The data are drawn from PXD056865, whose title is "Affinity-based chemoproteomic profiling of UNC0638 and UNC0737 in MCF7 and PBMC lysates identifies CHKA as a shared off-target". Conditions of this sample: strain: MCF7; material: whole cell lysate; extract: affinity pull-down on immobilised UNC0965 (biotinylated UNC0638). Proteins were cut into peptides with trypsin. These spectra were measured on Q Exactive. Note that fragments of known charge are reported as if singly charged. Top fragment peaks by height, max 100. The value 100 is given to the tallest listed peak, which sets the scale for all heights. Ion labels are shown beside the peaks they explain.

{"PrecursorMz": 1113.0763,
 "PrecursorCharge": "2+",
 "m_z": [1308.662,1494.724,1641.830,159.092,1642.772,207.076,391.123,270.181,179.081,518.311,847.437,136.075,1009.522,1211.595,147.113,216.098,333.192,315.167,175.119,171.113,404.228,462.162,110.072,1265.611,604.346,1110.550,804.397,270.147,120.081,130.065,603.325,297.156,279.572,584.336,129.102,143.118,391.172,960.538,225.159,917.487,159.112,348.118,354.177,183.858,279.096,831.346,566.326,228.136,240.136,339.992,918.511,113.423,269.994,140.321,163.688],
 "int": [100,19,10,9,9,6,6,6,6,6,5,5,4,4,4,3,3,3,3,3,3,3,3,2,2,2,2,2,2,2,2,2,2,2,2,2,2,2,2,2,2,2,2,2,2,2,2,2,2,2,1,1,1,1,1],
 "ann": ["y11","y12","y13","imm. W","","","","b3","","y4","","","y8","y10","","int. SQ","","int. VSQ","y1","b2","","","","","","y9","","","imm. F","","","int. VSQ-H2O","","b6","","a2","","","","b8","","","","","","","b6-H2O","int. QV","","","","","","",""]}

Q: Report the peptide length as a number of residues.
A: Peptide length = 19 residues.

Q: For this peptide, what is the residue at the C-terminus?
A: R, arginine.

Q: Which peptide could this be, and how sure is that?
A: GLVSQVFWPTTFSQEVMLR, near certain, 99%

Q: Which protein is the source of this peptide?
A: Chromodomain Y-like protein 2 (CDYL2, Q8N8U2), residues 426 to 444.

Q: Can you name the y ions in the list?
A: y1, y4, y8, y9, y10, y11, y12 and y13.